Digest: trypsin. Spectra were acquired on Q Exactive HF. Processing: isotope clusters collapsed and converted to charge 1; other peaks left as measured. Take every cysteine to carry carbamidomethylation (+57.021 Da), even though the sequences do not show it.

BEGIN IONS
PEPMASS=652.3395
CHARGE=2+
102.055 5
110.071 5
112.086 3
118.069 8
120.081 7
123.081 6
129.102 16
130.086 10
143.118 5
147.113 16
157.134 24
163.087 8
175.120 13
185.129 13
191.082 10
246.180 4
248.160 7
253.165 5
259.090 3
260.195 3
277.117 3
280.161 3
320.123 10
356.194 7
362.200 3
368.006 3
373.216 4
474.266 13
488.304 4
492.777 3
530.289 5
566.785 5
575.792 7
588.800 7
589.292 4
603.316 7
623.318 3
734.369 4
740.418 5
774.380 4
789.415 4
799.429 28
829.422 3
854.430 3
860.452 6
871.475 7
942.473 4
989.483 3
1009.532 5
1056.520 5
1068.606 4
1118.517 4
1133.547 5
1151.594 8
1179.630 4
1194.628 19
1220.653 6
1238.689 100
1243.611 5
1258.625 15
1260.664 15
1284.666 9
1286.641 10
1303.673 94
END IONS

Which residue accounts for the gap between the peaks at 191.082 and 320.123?
The match is glutamate (E): gap 129.041, residue mass 129.043.

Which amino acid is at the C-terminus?
Lysine, i.e. K.

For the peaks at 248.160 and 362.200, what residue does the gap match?
Spacing 114.040 -> asparagine (N), residue mass 114.043.

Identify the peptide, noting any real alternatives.
(carb)-FELGRQPANTK
Match confidence: probable, 85%

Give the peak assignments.
  147.113 y(1) +K
  248.160 y(2) +T
  362.200 y(3) +N
  530.289 y(5) +PA
  871.475 y(8) +GRQ
  492.777 y(9)++ +L
  191.082 b(1) +(carb)-F
  320.123 b(2) +E
  774.380 b(6)
  942.473 b(8) +PA
  1056.520 b(9) +N
  129.102 y(1)-H2O
  130.086 y(1)-NH3
  854.430 b(7)-NH3
  163.087 a(1)
  1303.673 p
  102.055 Imm-E
  112.086 Imm-R-NH3
  120.081 Imm-F

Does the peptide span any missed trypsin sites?
No cut occurred after R5, so the count is 1.

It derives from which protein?
Small ribosomal subunit protein eS8A (RPS8A, P0CX39), residues 27 to 37.

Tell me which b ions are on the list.
b1, b2, b6, b8 and b9.